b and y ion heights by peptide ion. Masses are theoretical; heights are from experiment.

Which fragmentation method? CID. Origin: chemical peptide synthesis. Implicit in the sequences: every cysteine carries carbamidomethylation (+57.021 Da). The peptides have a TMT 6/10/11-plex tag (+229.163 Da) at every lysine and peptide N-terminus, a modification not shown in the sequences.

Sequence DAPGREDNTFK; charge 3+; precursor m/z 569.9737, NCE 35
345.197: 22 b1, 363.708: 6 b5++
376.276: 15 y1, 416.234: 12 b2
428.230: 4 b6++, 485.743: 100 b7++
513.287: 2 b3, 523.344: 15 y2
542.765: 8 b8++, 593.289: 2 b9++
598.317: 3 y8++, 624.392: 8 y3
646.843: 11 y9++, 666.823: 3 b10++
682.362: 37 y10++, 738.435: 42 y4
853.462: 3 y5, 970.479: 2 b7
982.504: 3 y6

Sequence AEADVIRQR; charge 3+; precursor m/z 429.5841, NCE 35
175.119: 4 y1, 230.143: 3 y3++
286.685: 2 y4++, 301.207: 3 b1
303.178: 3 y2, 336.219: 100 y5++
393.733: 1 y6++, 430.250: 2 b2
459.279: 1 y3, 492.787: 5 b7++
493.773: 2 y8++, 501.287: 4 b3
556.817: 7 b8++, 616.314: 43 b4
715.382: 4 b5

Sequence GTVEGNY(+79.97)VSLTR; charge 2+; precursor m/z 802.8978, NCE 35
276.167: 10 y2, 287.192: 9 b1
388.239: 24 b2, 389.251: 11 y3
476.283: 19 y4, 487.308: 39 b3
575.351: 9 y5, 609.282: 3 y10++
616.350: 100 b4, 673.372: 8 b5
787.415: 14 b6, 818.381: 5 y6
932.424: 6 y7, 989.445: 97 y8
1030.444: 15 b7, 1118.488: 14 y9
1129.513: 28 b8, 1216.545: 4 b9
1217.556: 19 y10, 1318.604: 8 y11
1329.629: 8 b10, 1430.677: 10 b11

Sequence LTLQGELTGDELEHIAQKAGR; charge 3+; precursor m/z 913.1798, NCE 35
303.178: 2 y3, 343.254: 25 b1
430.269: 12 y6++, 444.302: 12 b2
486.811: 11 y7++, 555.341: 39 y8++
557.386: 11 b3, 619.862: 11 y9++
660.435: 20 y4, 676.404: 38 y10++
685.445: 38 b4, 740.925: 91 y11++
742.466: 29 b5, 788.494: 27 y5
798.439: 43 y12++, 826.950: 38 y13++
859.531: 100 y6, 871.509: 75 b6
877.473: 89 y14++, 883.462: 64 b14++
934.015: 23 y15++, 940.004: 21 b15++
972.615: 36 y7, 975.523: 16 b16++
984.593: 23 b7, 998.537: 14 y16++
1027.047: 45 y17++, 1039.552: 18 b17++
1085.640: 23 b8, 1091.077: 23 y18++
1109.674: 23 y8, 1142.662: 9 b9
1147.619: 20 y19++, 1198.143: 29 y20++
1218.181: 12 b18++, 1238.717: 18 y9
1253.699: 16 b19++, 1257.689: 43 b10
1282.210: 45 b20++, 1351.801: 11 y10
1386.731: 12 b11, 1480.843: 5 y11
1499.815: 5 b12, 1595.870: 2 y12
1628.858: 18 b13, 1652.892: 2 y13
1753.939: 2 y14

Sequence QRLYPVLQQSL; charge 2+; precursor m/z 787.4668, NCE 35
347.193: 2 y3, 358.229: 2 b1
444.269: 3 b5++, 475.251: 2 y4
493.803: 9 b6++, 514.330: 7 b2
550.345: 13 b7++, 588.335: 3 y5
608.856: 1 y10++, 614.374: 46 b8++
627.414: 9 b3, 678.404: 100 b9++
687.404: 3 y6, 721.919: 78 b10++
790.477: 8 b4, 887.530: 1 b5
947.520: 5 y8, 986.598: 24 b6
1099.682: 30 b7, 1216.705: 3 y10
1227.741: 22 b8, 1355.800: 2 b9

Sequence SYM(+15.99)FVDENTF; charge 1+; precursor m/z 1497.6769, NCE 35
480.266: 11 b2, 627.301: 12 b3
774.369: 19 b4, 873.438: 39 b5
988.465: 100 b6, 1117.507: 53 b7
1181.482: 2 y9, 1231.550: 52 b8
1332.598: 45 b9

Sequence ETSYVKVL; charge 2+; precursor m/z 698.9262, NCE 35
359.213: 12 b1, 460.260: 7 b2
469.300: 1 y6++, 519.823: 4 y7++
547.292: 6 b3, 583.845: 70 b6++
588.428: 15 y3, 633.379: 100 b7++
687.497: 8 y4, 710.356: 5 b4
809.424: 15 b5, 850.560: 5 y5
937.592: 9 y6, 1038.640: 18 y7

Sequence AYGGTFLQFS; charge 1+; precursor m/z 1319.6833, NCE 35
464.271: 12 b2, 521.292: 7 b3
578.314: 5 b4, 679.361: 25 b5
799.398: 2 y7, 826.430: 39 b6
939.514: 55 b7, 1019.483: 3 y9
1067.572: 100 b8, 1214.641: 60 b9

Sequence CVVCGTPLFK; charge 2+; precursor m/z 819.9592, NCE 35
376.276: 55 y1, 390.201: 33 b1
446.279: 4 y6++, 489.269: 51 b2
523.344: 21 y2, 588.338: 38 b3
625.362: 3 y9++, 636.428: 7 y3
733.481: 100 y4, 748.368: 26 b4
805.390: 28 b5, 834.529: 14 y5
891.550: 41 y6, 906.438: 68 b6
1051.581: 64 y7, 1116.574: 25 b8
1150.649: 63 y8, 1249.718: 18 y9
1263.643: 28 b9